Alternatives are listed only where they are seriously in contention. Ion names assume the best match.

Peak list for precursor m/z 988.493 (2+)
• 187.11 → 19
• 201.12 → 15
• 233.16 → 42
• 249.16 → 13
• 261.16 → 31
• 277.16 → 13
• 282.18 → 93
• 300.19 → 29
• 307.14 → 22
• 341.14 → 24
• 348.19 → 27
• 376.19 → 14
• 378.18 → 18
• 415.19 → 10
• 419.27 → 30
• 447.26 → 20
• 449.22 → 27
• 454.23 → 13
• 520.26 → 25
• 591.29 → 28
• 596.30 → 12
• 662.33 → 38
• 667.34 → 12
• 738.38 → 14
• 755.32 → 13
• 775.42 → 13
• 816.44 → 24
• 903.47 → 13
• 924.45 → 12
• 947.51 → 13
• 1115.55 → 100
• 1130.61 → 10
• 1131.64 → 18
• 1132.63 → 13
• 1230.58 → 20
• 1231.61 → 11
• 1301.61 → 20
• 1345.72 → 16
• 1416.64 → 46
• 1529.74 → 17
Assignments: 187.11 [b2] | 201.12 [internal-SL] | 233.16 [internal-LF-CO] | 261.16 [internal-LF] | 282.18 [b3-H2O] | 300.19 [b3] | 307.14 [y2] | 341.14 [internal-PDQ] | 348.19 [internal-SLF] | 376.19 [internal-FID] | 378.18 [y3] | 415.19 [internal-IDAD] | 419.27 [a4] | 447.26 [b4] | 449.22 [y4] | 454.23 [internal-PDQI] | 520.26 [y5] | 591.29 [y6] | 596.30 [internal-PDQIAA] | 662.33 [y7] | 775.42 [y8] | 903.47 [y9] | 1115.55 [y11] | 1230.58 [y12] | 1301.61 [y13] | 1416.64 [y14] | 1529.74 [y15]
Ranking:
1. VSLFIDADPDQIAAAAAC(+57.02)K | 0.99
Mods: carbamidomethylation on C18; Chemical formula: C86H138N22O29S; Calculated monoisotopic mass: 1974.9721 Da; Explained intensity: 81%; Cleavages seen: 15 of 18; From protein: Pyridoxine 5'-phosphate synthase (pdxJ, Q1LKN4); Taxon: Cupriavidus metallidurans

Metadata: In terms of species, the sample is from Cupriavidus metallidurans CH34. Sample conditions: medium: Tris-buffered mineral salt medium with sodium gluconate. The digesting enzyme was trypsin. Acquired on Orbitrap Exploris 480 with HCD.